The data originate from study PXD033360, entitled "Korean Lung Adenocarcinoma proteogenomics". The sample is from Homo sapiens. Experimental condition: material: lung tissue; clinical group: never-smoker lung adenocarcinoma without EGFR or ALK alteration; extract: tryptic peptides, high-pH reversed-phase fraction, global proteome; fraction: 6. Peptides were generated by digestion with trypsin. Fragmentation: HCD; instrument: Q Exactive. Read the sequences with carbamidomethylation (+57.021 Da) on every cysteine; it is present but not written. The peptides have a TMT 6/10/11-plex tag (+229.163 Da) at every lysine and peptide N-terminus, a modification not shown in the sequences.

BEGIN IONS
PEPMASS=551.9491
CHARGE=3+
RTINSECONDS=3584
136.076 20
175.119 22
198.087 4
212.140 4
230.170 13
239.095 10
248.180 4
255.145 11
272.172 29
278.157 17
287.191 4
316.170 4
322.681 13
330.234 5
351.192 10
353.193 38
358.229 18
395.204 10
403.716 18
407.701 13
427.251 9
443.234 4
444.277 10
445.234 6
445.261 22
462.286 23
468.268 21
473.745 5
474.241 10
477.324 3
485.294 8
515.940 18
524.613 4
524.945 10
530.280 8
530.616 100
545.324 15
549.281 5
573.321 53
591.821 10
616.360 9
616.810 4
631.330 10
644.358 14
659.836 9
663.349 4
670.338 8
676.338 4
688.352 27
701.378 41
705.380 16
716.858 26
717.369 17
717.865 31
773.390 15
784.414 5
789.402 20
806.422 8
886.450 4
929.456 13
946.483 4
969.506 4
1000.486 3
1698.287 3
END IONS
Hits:
#1 GASQAGM(ox)TGYGRPR (confident)
Modifications: oxidation on M7 | Elemental formula: C65[13C]4H113N22[15N]O22S | Precursor mass error: -0.1 ppm | Bond coverage: 11 of 13 | From protein: Transgelin (TAGLN, Q01995) | Protein positions: 184-197 | Order not shown by the fragments: G9-Y10, G11-R12
Explained peaks: 530.616 [prec-CH4SO 3+], 573.321 [b4], 701.378 [b6], 353.193 [y6 2+], 272.172 [y2], 688.352 [y6-NH3], 445.261 [b3], 175.119 [y1], 468.268 [y4-NH3], 789.402 [y7-NH3], 136.076 [imm(Y)], 358.229 [b2], 403.716 [y7 2+], 705.380 [y6], 545.324 [a4], 644.358 [b5], 230.170 [cleaved tag], 255.145 [y2-NH3], 395.204 [y7-NH3 2+], 631.330 [y5-NH3], 616.360 [a5], 427.251 [b3-H2O], 806.422 [y7], 485.294 [y4], 330.234 [a2], 784.414 [b7-CH4SO], 946.483 [y9-CH4SO], 316.170 [y5-NH3 2+], 287.191 [b1]